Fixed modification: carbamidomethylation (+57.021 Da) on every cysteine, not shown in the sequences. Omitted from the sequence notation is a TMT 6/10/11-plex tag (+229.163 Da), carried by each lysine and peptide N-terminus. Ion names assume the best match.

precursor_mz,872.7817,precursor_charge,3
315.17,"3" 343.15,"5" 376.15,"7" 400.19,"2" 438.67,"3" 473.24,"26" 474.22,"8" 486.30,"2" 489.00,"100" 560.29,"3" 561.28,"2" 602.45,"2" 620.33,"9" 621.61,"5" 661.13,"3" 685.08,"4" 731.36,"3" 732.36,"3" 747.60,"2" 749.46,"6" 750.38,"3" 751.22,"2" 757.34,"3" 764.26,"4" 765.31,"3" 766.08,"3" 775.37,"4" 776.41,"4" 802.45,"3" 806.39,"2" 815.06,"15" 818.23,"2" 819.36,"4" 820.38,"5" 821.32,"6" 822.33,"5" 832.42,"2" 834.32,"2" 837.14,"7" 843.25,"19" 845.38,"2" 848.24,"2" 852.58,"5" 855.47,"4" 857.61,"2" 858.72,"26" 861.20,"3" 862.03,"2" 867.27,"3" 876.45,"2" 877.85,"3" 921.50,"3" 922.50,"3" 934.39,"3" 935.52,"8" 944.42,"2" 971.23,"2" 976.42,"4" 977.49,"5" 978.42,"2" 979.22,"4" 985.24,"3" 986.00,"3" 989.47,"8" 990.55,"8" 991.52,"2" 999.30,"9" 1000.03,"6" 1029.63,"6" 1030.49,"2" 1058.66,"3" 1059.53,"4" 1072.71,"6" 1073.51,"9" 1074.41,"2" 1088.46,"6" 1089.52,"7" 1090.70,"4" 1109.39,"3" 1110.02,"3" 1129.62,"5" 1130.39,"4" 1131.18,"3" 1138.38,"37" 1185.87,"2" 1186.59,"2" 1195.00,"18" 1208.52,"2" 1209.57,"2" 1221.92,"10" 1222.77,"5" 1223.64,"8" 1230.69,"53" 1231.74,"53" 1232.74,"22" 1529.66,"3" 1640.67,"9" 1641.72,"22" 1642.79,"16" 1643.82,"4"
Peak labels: y1 at 376.15; y2 at 473.24; y3 at 620.33; y4 at 749.46; y6 at 976.42; y6 2+ at 489.00; y13 2+ at 921.50; b1 at 343.15; b2 at 400.19; b3 at 560.29; b5 at 775.37; b6 at 876.45; b7 at 989.47; b8 at 1088.46; b12 at 1640.67; b14 2+ at 934.39; b15 2+ at 999.30; y4-H2O at 731.36; y7-H2O at 1073.51; b5-H2O at 757.34; a1 at 315.17; y2 isotope at 474.22; y4 isotope at 750.38; y7-H2O isotope at 1074.41
ID: LGCTNTIVCNYDAREFPK
Reliability: 99%
Chemical formula: C108[13C]8H184N28[15N]2O34S2; Monoisotopic mass: 2615.3242 Da; Intensity explained: 31%; Bond coverage: 12 of 17; Protein's organism: Saccharomyces cerevisiae; Neutral mass: 2615.323 Da

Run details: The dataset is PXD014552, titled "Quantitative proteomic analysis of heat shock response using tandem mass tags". Derived from Saccharomyces cerevisiae. Sample conditions: run type: fraction series; method: TMT 2-plex, multinotch SPS-MS3, Orbitrap Fusion; fraction: super-fraction 7. Fragment masses are of low resolution, good to about 0.5 m/z.